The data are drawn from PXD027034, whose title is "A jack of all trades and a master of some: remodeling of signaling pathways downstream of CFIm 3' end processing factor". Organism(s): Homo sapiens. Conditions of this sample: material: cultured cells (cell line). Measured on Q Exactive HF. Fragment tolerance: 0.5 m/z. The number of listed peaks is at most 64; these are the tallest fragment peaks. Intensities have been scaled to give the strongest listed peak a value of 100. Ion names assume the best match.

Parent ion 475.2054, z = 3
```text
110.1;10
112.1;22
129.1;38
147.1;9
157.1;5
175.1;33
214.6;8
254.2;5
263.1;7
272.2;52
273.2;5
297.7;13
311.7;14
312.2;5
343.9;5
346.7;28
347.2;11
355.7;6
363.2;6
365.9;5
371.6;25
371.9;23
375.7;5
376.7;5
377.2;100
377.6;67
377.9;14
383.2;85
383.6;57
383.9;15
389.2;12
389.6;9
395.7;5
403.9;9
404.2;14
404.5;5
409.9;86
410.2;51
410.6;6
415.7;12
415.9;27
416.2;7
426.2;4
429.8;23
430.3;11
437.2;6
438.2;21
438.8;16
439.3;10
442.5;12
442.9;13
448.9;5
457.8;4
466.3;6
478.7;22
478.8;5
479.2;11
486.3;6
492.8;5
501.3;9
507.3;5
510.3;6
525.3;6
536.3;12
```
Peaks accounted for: -
Top hit: no confident match